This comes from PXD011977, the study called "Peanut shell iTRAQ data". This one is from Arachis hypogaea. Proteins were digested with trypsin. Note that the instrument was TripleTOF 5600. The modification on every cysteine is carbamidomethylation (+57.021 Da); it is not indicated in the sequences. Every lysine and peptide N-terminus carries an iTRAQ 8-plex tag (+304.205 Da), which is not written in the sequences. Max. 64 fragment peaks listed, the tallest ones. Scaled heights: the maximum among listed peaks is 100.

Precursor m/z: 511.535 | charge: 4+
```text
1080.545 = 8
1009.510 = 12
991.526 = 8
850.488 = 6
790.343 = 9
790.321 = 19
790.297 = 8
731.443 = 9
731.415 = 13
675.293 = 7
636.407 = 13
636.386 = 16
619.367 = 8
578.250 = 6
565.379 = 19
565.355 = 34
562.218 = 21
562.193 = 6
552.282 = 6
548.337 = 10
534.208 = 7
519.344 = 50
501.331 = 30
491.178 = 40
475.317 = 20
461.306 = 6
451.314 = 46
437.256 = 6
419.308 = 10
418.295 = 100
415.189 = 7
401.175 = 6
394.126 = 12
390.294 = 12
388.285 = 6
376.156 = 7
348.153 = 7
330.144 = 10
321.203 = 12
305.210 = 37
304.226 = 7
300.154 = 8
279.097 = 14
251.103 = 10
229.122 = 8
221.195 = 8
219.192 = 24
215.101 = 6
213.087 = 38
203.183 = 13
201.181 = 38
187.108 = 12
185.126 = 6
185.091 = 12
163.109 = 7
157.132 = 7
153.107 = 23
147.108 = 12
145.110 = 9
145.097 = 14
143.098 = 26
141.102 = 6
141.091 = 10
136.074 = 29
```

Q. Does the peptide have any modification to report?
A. None to report.

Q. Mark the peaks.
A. 451.314 y_1 +K | 565.355 y_2 +N | 636.386 y_3 +A | 850.488 y_5 +DV | 418.295 b_1 +L | 519.344 b_2 +T | 731.415 b_4 +PD | 1009.510 b_6 +YD | 1080.545 b_7 +A | 548.337 y_2-NH3 | 619.367 y_3-NH3 | 501.331 b_2-H2O | 390.294 a_1 | 300.154 DAL internal | 491.178 PDYD internal | 675.293 PDYDAL internal | 136.074 imm Y | 305.210 cleaved tag

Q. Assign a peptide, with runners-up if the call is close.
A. LTPDYDALDVANK
Certainty: 0.99